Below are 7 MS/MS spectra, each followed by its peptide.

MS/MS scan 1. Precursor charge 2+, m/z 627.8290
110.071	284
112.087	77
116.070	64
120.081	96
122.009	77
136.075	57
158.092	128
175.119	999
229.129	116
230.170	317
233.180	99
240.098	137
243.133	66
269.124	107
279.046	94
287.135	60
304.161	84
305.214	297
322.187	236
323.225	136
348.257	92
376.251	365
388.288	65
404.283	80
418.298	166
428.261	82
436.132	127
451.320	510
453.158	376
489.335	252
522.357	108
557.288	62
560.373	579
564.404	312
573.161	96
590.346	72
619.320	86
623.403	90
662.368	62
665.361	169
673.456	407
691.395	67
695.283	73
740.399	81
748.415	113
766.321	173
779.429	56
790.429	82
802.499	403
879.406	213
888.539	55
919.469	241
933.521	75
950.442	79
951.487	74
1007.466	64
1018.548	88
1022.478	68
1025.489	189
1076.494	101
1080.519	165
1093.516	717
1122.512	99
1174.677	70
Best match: [+304.2071]-ALALEC[+45.9877]ER - high
Fragment ions: imm. R-NH3 at 112.087 | y1-NH3 at 158.092 | y1 at 175.119 | int. LE at 243.133 | int. EC[+45.9877] at 279.046 | y2-NH3 at 287.135 | y2 at 304.161 | cleaved tag at 305.214 | a1 at 348.257 | b1 at 376.251 | y3-NH3 at 436.132 | y3 at 453.158 | b2 at 489.335 | b3 at 560.373 | p-NH3(2+) at 619.320 | b4 at 673.456 | y5 at 695.283 | y6 at 766.321 | b5 at 802.499 | y7 at 879.406 | b6 at 951.487

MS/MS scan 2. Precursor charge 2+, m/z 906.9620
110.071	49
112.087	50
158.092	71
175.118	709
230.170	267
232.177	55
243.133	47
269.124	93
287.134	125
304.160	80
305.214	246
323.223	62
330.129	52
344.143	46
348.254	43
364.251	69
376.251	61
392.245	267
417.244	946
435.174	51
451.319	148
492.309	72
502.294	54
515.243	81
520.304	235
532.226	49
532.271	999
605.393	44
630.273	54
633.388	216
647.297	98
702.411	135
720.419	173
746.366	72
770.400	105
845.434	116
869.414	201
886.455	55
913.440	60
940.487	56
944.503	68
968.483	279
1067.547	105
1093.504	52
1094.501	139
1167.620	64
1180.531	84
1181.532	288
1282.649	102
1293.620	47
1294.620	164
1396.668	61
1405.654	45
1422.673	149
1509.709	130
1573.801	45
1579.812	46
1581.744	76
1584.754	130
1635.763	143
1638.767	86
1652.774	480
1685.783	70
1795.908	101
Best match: [+304.2071]-SQLSC[+45.9877]VVVDDIER - high
Fragment ions: imm. R-NH3 at 112.087 | y1-NH3 at 158.092 | y1 at 175.118 | int. IE at 243.133 | y2-NH3 at 287.134 | y2 at 304.160 | cleaved tag at 305.214 | int. VDD at 330.129 | int. DDI at 344.143 | a1 at 364.251 | b1 at 392.245 | y3 at 417.244 | int. SC[+45.9877]VV at 435.174 | a2 at 492.309 | b2-H2O at 502.294 | y4-NH3 at 515.243 | b2 at 520.304 | y4 at 532.271 | a3 at 605.393 | y5-NH3 at 630.273 | b3 at 633.388 | y5 at 647.297 | b4-H2O at 702.411 | b4 at 720.419 | y6 at 746.366 | y7 at 845.434 | b5 at 869.414 | a6 at 940.487 | y8 at 944.503 | b6 at 968.483 | b7 at 1067.547 | y9 at 1093.504 | y10 at 1180.531 | y11 at 1293.620 | b10 at 1396.668

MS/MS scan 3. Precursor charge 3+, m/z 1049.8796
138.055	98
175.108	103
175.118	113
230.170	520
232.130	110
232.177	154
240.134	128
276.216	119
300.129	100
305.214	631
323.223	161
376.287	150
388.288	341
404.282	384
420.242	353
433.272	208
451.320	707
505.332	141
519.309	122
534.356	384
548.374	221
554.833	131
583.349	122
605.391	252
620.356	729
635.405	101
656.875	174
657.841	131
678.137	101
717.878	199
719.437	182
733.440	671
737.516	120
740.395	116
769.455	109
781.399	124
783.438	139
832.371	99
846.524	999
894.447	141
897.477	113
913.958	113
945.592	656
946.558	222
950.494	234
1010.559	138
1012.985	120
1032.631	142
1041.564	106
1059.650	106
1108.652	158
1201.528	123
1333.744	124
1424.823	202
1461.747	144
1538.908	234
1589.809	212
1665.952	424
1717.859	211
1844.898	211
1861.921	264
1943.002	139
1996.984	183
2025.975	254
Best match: [+304.2071]-QK[+304.2071]ENGC[+45.9877]FQQSGYLLNNAM[+15.9949]K[+304.2071] - high
Fragment ions: int. NNA at 300.129 | cleaved tag at 305.214 | b1 at 433.272 | y1 at 451.320 | y2-CH4SO at 534.356 | b4(2+) at 554.833 | b5(2+) at 583.349 | y3-CH4SO at 605.391 | b6(2+) at 657.841 | y4-CH4SO at 719.437 | y4 at 783.438 | b10-NH3(2+) at 894.447 | y5 at 897.477 | y6-CH4SO at 946.558 | y6 at 1010.559 | b12(2+) at 1012.985 | y7-CH4SO at 1059.650 | b4 at 1108.652 | b7 at 1461.747 | b8 at 1589.809 | b9 at 1717.859 | b11-NH3 at 1844.898 | b11 at 1861.921

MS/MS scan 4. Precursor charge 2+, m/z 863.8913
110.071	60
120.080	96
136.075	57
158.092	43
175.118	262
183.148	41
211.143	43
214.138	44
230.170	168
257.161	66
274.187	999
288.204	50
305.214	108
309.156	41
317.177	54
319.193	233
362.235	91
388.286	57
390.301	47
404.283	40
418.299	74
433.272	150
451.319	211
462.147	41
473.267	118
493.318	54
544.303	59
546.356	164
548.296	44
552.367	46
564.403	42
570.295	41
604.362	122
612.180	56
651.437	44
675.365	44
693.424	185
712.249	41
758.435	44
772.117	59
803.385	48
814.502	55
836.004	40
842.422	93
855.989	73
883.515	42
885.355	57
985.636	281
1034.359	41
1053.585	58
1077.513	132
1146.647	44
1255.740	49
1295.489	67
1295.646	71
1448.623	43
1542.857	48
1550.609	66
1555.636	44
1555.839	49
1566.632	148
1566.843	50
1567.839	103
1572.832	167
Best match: [+304.2071]-GAIFC[+45.9877]PSC[+45.9877]YDVR - high
Fragment ions: imm. F at 120.080 | imm. Y at 136.075 | y1-NH3 at 158.092 | y1 at 175.118 | y2-NH3 at 257.161 | y2 at 274.187 | cleaved tag at 305.214 | b1 at 362.235 | b2 at 433.272 | b3 at 546.356 | int. PSC[+45.9877]YD at 612.180 | b4 at 693.424 | b5 at 842.422 | y7 at 885.355 | y8 at 1034.359

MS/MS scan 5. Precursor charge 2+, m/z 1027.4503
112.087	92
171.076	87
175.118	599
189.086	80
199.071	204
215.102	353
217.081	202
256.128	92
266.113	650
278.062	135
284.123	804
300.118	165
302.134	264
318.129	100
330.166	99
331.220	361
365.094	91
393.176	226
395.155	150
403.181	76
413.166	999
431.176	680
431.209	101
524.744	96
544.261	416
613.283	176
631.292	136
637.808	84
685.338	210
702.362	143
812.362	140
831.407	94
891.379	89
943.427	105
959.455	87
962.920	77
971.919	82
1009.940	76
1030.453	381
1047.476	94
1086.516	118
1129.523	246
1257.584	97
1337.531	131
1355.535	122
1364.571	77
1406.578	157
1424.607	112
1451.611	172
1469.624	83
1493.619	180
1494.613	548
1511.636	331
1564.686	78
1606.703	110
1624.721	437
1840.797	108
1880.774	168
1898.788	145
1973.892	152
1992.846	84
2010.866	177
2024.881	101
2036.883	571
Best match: [+42.0106]-ATSELSC[+45.9877]QVSEENQERR - high
Fragment ions: imm. R-NH3 at 112.087 | int. TS-H2O at 171.076 | y1 at 175.118 | int. TS at 189.086 | int. SE-H2O at 199.071 | b2 at 215.102 | int. SE at 217.081 | int. C[+45.9877]Q at 278.062 | b3-H2O at 284.123 | int. TSE-H2O at 300.118 | b3 at 302.134 | int. TSE at 318.129 | int. SEL at 330.166 | y2 at 331.220 | int. SC[+45.9877]Q at 365.094 | a4 at 403.181 | b4-H2O at 413.166 | b4 at 431.176 | int. TSEL at 431.209 | b5 at 544.261 | b6-H2O at 613.283 | b6 at 631.292 | y10(2+) at 637.808 | y5-NH3 at 685.338 | y5 at 702.362 | y13(2+) at 812.362 | y6 at 831.407 | y7-NH3 at 943.427 | y8-NH3 at 1030.453 | y8 at 1047.476 | y9-NH3 at 1129.523 | y10-NH3 at 1257.584 | y11-NH3 at 1406.578 | y12-NH3 at 1493.619 | y13-NH3 at 1606.703

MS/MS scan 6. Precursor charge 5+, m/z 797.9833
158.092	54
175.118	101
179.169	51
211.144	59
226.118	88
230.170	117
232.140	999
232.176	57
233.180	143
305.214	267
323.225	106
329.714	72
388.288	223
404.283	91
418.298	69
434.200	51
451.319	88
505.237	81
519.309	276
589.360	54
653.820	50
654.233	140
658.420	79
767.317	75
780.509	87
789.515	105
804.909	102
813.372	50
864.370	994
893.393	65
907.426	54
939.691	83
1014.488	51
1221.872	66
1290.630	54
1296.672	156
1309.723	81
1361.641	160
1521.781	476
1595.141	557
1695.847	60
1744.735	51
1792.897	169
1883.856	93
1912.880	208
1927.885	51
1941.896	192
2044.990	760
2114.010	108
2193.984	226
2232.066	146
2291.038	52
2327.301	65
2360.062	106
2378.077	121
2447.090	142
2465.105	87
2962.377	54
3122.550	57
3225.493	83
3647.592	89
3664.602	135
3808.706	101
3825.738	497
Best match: [+304.2071]-VDQDK[+304.2071]DRDC[+45.9877]SLDC[+45.9877]PSSPQK[+304.2071]PLC[+45.9877]ASDGR - high
Fragment ions: y1-NH3 at 158.092 | y1 at 175.118 | int. PL at 211.144 | int. PQ at 226.118 | y2 at 232.140 | cleaved tag at 305.214 | b1 at 404.283 | y4 at 434.200 | y5 at 505.237 | b2 at 519.309 | y6 at 654.233 | int. PQK[+304.2071] at 658.420 | y7 at 767.317 | y12(2+) at 804.909 | y8 at 864.370 | b12-NH3(2+) at 1014.488 | y9 at 1296.672 | b6 at 1309.723 | y11 at 1521.781 | y13 at 1695.847 | y14 at 1792.897 | y15 at 1941.896 | b12 at 2044.990 | b13 at 2193.984 | b14 at 2291.038 | b15-H2O at 2360.062 | b15 at 2378.077 | b16-H2O at 2447.090 | b16 at 2465.105

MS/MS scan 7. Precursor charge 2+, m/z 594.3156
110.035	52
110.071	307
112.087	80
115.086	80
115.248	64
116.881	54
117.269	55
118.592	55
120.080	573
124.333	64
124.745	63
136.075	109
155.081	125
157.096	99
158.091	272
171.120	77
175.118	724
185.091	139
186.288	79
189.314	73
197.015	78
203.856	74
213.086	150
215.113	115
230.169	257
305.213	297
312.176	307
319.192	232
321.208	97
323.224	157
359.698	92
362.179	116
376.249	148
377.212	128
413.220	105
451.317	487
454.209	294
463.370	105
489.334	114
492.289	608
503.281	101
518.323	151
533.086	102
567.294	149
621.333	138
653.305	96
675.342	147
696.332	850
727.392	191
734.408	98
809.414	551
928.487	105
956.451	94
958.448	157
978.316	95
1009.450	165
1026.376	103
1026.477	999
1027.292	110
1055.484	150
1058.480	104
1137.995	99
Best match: [+304.2071]-C[+45.9877]LELFGR - high
Fragment ions: imm. R-NH3 at 112.087 | imm. F at 120.080 | y1-NH3 at 158.091 | y1 at 175.118 | y2-NH3 at 215.113 | cleaved tag at 305.213 | y3-NH3 at 362.179 | b1 at 454.209 | y4 at 492.289 | int. LELF at 503.281 | b2 at 567.294 | y5 at 621.333 | b3 at 696.332 | y6 at 734.408 | b4 at 809.414

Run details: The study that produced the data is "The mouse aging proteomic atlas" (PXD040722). The sample under study is from Mus musculus. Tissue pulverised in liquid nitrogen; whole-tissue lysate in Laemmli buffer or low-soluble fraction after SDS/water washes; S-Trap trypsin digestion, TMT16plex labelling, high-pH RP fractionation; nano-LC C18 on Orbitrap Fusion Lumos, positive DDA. Proteolysis was carried out with trypsin. The mass spectrometer used for acquisition was Orbitrap Fusion Lumos.